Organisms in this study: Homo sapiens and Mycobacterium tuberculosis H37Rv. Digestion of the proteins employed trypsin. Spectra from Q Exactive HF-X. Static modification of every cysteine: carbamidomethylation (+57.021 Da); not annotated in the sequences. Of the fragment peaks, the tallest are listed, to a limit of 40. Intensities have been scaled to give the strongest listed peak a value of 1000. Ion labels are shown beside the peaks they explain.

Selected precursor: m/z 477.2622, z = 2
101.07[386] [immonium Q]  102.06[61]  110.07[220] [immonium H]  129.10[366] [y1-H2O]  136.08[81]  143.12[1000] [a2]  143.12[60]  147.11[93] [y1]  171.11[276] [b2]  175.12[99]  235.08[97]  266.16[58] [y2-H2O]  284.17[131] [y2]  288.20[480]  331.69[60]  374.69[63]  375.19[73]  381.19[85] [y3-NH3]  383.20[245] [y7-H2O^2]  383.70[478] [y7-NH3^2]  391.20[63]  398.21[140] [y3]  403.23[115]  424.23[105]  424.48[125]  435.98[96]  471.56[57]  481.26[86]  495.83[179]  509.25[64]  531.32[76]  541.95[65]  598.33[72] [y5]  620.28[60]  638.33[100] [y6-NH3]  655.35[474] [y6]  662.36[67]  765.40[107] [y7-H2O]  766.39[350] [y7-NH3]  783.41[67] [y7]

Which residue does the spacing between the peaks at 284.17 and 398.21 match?
For a gap of 114.04, the match is asparagine (N), with residue mass 114.04.

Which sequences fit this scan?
{"GLQGSINHK": "99%"}

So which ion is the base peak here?
The peak at m/z 143.12 is assigned to a2, which represents the first 2 residues (GL), charge 1+, minus CO.

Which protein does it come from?
Gasdermin-A (GSDMA, Q96QA5, Homo sapiens), residues 184 to 192.

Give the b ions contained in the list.
b2.

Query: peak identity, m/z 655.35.
At m/z 655.35 the ion is y6, which denotes the last 6 residues (GSINHK), charge 1+.